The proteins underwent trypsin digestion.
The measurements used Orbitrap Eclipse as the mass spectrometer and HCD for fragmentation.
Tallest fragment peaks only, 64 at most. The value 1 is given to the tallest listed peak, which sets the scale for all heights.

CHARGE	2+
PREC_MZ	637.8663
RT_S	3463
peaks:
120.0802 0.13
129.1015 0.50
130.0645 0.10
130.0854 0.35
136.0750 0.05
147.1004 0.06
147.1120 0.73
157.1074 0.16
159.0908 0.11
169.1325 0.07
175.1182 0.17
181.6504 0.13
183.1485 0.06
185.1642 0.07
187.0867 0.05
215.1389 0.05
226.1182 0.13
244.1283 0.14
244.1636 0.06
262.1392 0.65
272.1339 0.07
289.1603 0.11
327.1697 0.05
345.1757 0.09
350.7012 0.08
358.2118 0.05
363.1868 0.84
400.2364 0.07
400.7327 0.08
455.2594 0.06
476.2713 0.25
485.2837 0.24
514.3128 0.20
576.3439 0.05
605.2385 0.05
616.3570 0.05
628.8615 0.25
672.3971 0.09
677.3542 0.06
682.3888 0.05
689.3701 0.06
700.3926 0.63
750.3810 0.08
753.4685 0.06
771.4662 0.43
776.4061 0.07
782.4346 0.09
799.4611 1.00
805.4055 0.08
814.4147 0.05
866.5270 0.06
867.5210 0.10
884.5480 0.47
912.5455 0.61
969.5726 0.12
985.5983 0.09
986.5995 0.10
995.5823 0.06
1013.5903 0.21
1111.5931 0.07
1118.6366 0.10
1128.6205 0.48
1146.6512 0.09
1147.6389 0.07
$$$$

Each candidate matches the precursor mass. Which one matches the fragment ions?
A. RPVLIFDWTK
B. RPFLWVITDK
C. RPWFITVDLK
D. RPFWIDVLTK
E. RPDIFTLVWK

Answer: B, RPFLWVITDK.

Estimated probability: 99%
Marked peaks:
120.0802,immonium F
129.1015,y(1)-H2O
130.0854,y(1)-NH3
147.1120,y(1)
159.0908,immonium W
215.1389,IT internal
244.1283,y(2)-H2O
262.1392,y(2)
345.1757,y(3)-H2O
350.7012,b(5)++
358.2118,PFL internal
363.1868,y(3)
400.2364,b(6)++
476.2713,y(4)
514.3128,b(4)
628.8615,prec-H2O++
672.3971,a(5)
682.3888,b(5)-H2O
700.3926,b(5)
771.4662,a(6)
782.4346,b(6)-NH3
799.4611,b(6)
884.5480,a(7)
912.5455,b(7)
985.5983,a(8)
986.5995,a(8) iso1
995.5823,b(8)-H2O
1013.5903,b(8)
1111.5931,b(9)-NH3
1128.6205,b(9)